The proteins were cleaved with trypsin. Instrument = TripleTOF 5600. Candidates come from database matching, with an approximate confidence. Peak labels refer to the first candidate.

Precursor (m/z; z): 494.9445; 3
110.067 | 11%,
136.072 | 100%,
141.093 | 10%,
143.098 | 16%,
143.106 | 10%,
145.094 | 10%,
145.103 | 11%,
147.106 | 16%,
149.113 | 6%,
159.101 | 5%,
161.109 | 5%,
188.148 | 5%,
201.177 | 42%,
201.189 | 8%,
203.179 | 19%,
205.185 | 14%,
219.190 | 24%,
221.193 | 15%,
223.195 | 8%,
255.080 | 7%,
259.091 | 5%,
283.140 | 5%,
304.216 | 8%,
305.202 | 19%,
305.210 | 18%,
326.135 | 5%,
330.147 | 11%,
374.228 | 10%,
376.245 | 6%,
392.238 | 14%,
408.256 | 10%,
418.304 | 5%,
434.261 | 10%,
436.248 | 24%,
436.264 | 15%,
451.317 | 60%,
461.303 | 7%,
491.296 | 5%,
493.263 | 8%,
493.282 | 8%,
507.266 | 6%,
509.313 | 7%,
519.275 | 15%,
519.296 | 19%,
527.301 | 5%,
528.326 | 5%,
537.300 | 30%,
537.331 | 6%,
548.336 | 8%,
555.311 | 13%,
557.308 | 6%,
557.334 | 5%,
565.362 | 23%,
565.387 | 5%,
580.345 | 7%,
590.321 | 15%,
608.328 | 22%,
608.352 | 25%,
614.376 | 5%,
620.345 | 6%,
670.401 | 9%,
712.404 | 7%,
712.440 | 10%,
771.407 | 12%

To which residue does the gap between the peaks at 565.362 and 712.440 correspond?
That is a gap of 147.078, so it matches phenylalanine (F) (residue mass 147.068).

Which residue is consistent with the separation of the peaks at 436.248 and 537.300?
The separation is 101.052, consistent with threonine (T) at residue mass 101.048.

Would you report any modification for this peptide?
Yes, the peptide bears an iTRAQ 8-plex tag on the N-terminus and an iTRAQ 8-plex tag on K7.

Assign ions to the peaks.
451.317 -> y(1)+; 565.362 -> y(2)+; 712.440 -> y(3)+; 436.248 -> b(1)+; 537.300 -> b(2)+; 608.328 -> b(3)+; 771.407 -> b(4)+; 548.336 -> y(2)-NH3+; 519.296 -> b(2)-H2O+; 590.321 -> b(3)-H2O+; 408.256 -> a(1)+; 509.313 -> a(2)+; 580.345 -> a(3)+; 305.210 -> cleaved tag

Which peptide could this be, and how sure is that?
(+304.21)-MTAYFNK(+304.21), almost certain, 99%

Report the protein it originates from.
CBBY-like protein (Ahy_A03g014005, A0A445DWP8), residues 137 to 143 (not unique: other genes encoding it, 1).

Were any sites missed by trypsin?
None present.

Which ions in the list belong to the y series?
y1, y2 and y3.